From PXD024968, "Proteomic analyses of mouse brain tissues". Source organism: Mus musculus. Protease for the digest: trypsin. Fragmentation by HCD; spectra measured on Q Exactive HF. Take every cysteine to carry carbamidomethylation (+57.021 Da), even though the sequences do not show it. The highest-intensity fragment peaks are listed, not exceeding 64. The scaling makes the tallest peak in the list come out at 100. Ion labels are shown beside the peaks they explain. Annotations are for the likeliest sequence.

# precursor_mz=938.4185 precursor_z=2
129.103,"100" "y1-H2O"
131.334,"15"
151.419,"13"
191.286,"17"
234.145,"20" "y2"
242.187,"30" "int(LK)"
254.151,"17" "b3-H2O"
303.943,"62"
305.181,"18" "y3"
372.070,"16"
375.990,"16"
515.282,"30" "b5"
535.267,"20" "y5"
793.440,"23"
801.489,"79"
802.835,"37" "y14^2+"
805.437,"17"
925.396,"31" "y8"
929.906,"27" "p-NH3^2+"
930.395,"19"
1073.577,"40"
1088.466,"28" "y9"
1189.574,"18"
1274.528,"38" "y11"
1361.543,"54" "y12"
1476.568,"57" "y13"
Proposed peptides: {"ASLKDSGEYTCETEASK": "confident"}
Mods: only the fixed ones; Calculated monoisotopic mass: 1874.8204 Da; Precursor mass error: +1.1 ppm; Intensity explained: 60%; Backbone bonds with an ion: 9 of 16; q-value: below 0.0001; From protein: Obscurin (Obscn, A2AAJ9); Position in protein: 3320-3336; Precursor neutral mass: 1874.822 Da; Stretches of unproven order: A1-L3, G7-E8, T10-E12, T13-E14, S16-K17